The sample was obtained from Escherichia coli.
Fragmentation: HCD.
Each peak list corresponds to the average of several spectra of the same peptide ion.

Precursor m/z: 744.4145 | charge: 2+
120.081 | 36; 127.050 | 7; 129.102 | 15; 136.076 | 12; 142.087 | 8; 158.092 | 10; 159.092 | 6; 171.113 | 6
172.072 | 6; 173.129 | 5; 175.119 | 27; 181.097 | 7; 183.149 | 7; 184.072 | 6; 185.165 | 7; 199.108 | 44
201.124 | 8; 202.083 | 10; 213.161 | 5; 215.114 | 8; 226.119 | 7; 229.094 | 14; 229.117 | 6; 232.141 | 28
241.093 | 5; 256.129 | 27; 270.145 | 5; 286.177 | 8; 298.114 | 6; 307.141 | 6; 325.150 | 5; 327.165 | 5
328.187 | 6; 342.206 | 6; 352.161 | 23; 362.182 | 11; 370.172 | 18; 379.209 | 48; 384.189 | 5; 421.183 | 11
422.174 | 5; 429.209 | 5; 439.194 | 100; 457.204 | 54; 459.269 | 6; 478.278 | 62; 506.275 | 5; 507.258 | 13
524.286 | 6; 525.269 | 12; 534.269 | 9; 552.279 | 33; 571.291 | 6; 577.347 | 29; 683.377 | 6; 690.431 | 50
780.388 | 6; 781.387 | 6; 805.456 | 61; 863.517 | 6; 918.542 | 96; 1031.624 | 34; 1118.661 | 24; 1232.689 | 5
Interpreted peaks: 175.12 y1 | 232.14 y2 | 379.21 y3 | 478.28 y4 | 577.35 y5 | 690.43 y6 | 805.46 y7 | 918.54 y8 | 1031.62 y9 | 1118.66 y10 | 142.09 b1 | 199.11 b2 | 256.13 b3 | 370.17 b4 | 457.20 b5 | 683.38 b7 | 158.09 y1-NH3 | 215.11 y2-NH3 | 362.18 y3-NH3 | 181.10 b2-H2O | 352.16 b4-H2O | 439.19 b5-H2O | 552.28 b6-H2O | 780.39 b8-H2O | 171.11 a2 | 429.21 a5 | 172.07 int. GN | 173.13 int. SL-CO | 184.07 int. NS-H2O | 185.17 int. LV-CO | 201.12 int. SL | 202.08 int. NS | 213.16 int. LV | 229.09 int. GGN | 229.12 int. LD | 328.19 int. DLV | 342.21 int. LLD | 120.08 immonium F
Proposed peptide: [Formyl]-LGGNSLLDLVVFGR
Assignment confidence: confident
PTMs: formylation on the N-terminus
Chemical formula: C67H110N18O20
Calculated mass: 1486.8144 Da
Matched intensity: 83%
Protein: Succinate dehydrogenase flavoprotein subunit (sdhA, P0AC41)
Organism: Escherichia coli
Residues the ladder does not order: none